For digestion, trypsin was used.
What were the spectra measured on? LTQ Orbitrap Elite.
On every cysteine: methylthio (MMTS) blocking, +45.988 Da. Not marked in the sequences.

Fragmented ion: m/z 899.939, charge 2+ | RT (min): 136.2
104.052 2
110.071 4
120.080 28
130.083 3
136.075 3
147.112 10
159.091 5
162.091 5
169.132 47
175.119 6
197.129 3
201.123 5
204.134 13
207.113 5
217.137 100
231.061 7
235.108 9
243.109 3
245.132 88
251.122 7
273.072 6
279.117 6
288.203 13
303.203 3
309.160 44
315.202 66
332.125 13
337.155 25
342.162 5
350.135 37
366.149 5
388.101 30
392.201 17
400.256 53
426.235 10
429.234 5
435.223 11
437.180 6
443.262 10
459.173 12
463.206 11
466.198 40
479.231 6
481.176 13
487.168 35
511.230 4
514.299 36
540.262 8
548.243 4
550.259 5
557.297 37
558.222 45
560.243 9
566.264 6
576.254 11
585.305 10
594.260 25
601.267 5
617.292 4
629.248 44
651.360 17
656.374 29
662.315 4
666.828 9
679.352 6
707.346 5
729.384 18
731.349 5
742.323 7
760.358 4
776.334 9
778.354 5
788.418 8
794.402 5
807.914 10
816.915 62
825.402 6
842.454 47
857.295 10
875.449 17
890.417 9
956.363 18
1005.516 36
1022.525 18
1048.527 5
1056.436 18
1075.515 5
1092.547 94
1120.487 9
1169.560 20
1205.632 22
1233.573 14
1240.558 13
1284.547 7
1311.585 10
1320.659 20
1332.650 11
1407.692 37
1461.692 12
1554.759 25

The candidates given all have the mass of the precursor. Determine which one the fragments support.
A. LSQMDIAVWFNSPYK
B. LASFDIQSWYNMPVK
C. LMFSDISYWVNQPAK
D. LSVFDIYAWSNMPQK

C, i.e. LMFSDISYWVNQPAK. b and y ions matched in the spectrum: 2 for A, 2 for B, 16 for C and 3 for D.

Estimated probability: 0.90
Labelled peaks: 104.052 immonium M, 120.080 immonium F, 136.075 immonium Y, 147.112 y_1, 159.091 immonium W, 201.123 y_2-NH3, 207.113 internal FS-CO, 217.137 a_2, 235.108 internal FS, 243.109 internal NQ, 245.132 b_2, 251.122 internal MF-CO, 279.117 internal MF, 315.202 y_3, 332.125 internal FSD-H2O, 350.135 internal FSD, 366.149 internal MFS, 392.201 b_3, 426.235 y_4-NH3, 437.180 internal SYW, 443.262 y_4, 479.231 b_4, 481.176 internal MFSD, 566.264 a_5, 576.254 b_5-H2O, 594.260 b_5, 656.374 y_6, 679.352 a_6, 707.346 b_6, 842.454 y_7, 1005.516 y_8, 1075.515 y_9-NH3, 1092.547 y_9, 1205.632 y_10, 1320.659 y_11, 1407.692 y_12, 1554.759 y_13